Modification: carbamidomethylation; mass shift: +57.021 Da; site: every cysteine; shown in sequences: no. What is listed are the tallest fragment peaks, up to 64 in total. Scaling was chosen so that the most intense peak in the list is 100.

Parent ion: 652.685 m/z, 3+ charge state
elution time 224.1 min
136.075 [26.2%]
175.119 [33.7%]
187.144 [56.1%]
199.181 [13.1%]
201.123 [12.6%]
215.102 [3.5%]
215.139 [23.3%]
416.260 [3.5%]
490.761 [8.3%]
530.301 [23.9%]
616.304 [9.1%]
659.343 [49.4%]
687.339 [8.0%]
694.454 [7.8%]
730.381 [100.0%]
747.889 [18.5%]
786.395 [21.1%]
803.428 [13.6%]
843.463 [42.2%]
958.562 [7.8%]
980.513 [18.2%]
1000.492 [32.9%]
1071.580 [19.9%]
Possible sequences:
- TLGEASQVVDLLAENGLAR, 0.99
Modifications: none; Molecular formula: C83H142N24O30; Monoisotopic mass: 1955.0324 Da; Share of listed intensity explained: 74%; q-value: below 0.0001; Residues whose order the peaks leave open: T1-L2, G3-V8, G16-A18
Fragment annotation:
- y1, 175.119
- y4, 416.260
- y5, 530.301
- y6, 659.343
- y7, 730.381
- y8, 843.463
- y10, 1071.580
- b2, 215.139
- b8, 786.395
- b10, 1000.492
- a2, 187.144
- internal VD, 215.102

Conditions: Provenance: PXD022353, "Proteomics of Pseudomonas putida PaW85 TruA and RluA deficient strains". The sample was obtained from Pseudomonas putida KT2440. Sample details: strain: PaW85 (KT2440 isogenic); material: whole cells; genotype: wild type; medium: M9 glucose + casamino acids; time: mid-log phase. Proteins were proteolysed with trypsin. What were the spectra measured on? LTQ Orbitrap XL.